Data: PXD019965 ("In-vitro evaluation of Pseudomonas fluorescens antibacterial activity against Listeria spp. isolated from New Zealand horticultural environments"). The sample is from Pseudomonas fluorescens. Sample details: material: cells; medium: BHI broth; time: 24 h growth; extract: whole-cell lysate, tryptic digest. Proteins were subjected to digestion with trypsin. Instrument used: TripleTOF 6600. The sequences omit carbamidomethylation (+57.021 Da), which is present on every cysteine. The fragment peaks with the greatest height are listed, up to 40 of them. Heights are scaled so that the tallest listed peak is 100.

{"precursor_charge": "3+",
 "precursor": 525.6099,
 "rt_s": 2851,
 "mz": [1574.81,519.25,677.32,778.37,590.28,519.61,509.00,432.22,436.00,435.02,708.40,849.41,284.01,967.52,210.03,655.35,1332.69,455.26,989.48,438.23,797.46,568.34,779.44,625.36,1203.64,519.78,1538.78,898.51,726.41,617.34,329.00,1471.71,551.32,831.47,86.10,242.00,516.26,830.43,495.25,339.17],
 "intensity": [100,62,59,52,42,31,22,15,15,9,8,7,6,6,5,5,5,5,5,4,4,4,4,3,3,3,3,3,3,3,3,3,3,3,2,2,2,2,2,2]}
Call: QGAVVIGTATSASGAER
Posterior probability: 0.99
Competing matches: none found
Chemical formula: C64H111N21O25
Theoretical neutral mass: 1573.8060 Da
Error: +1.2 ppm
Stretches of unproven order: Q1-V5, G14-R17
Peaks accounted for:
- Imm-L/I, 86.10
- y4, 432.22
- b5-NH3, 438.23
- b5, 455.26
- y5, 519.25
- prec-H2O^3, 519.61
- b6-NH3, 551.32
- b6, 568.34
- y6, 590.28
- b7, 625.36
- y7, 677.32
- b8-H2O, 708.40
- b8, 726.41
- y8, 778.37
- b9-H2O, 779.44
- b9, 797.46
- y9, 849.41
- b11-H2O, 967.52
- prec, 1574.81